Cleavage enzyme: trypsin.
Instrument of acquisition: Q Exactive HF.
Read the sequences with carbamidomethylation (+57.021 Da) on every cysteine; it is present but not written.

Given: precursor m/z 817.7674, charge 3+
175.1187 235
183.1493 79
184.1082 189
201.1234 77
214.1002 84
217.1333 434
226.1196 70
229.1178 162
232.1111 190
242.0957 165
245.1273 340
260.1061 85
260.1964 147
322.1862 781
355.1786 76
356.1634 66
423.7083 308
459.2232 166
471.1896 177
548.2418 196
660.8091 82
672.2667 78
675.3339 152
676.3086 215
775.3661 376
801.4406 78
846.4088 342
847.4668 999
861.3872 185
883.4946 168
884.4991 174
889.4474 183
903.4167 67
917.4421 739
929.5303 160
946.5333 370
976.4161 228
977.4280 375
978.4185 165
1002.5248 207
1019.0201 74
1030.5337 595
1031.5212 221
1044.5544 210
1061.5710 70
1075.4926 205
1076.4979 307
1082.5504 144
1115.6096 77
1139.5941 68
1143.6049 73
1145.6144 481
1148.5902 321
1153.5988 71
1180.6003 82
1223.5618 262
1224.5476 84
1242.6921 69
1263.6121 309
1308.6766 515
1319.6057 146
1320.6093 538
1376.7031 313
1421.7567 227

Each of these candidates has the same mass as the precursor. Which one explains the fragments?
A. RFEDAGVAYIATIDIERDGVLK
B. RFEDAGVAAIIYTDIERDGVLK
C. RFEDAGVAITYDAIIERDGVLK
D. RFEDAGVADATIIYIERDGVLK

Best fit: B
Matched b and y ions: 8 for A, 15 for B, 7 for C and 7 for D.

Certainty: 0.99
Fragment ions: 260.1964 y2, 929.5303 y8, 1044.5544 y9, 1145.6144 y10, 1308.6766 y11, 1421.7567 y12, 548.2418 b4, 676.3086 b6, 775.3661 b7, 846.4088 b8, 423.7083 b8 2+, 917.4421 b9, 459.2232 b9 2+, 1030.5337 b10, 1143.6049 b11, 1139.5941 y21-NH3 2+, 889.4474 a9, 1115.6096 a11